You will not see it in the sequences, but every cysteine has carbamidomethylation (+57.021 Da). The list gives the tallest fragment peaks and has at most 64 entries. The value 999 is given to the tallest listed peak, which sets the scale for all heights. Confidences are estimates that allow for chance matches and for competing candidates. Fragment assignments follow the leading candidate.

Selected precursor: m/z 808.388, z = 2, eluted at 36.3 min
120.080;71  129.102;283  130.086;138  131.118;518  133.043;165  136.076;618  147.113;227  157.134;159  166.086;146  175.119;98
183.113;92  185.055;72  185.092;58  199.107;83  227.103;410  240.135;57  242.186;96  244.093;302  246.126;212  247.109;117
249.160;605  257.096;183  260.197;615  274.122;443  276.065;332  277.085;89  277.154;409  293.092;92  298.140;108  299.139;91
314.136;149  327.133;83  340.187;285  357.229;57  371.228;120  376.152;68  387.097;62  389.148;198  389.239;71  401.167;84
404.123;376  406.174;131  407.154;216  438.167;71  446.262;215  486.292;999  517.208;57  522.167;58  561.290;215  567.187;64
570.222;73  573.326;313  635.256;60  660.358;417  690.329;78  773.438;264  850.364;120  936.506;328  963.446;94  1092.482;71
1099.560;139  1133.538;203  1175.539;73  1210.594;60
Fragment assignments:
129.102	y1-H2O
130.086	y1-NH3
133.043	imm. C(cam)
136.076	imm. Y
147.113	y1
185.092	int SP
199.107	int PE-CO
227.103	int PE
242.186	y2-H2O
244.093	int DQ
246.126	a2
249.160	int YL-CO
260.197	y2
274.122	b2
276.065	int CD
277.154	int YL
299.139	int YY-CO
314.136	int SPE
327.133	int YY
340.187	int PEL
371.228	y3-H2O
389.148	b3
389.239	y3
401.167	int SSPE
404.123	int CDQ
407.154	int DQY
486.292	y4
517.208	b4
567.187	int CDQY
570.222	int DQYY
573.326	y5
660.358	y6
773.438	y7
936.506	y8
1099.560	y9
1210.594	y10-NH3
Leading candidate: LCDQYYLSSPELK
Assignment confidence: almost certain
Modifications: only the fixed ones; Theoretical neutral mass: 1614.7600 Da; Bonds covered: 11 of 12; Precursor neutral mass: 1614.761 Da

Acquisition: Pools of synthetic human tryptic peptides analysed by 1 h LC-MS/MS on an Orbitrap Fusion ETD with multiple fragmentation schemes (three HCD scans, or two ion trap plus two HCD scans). Sample details: run type: standard. Fragmented using HCD. Material: synthetic peptides.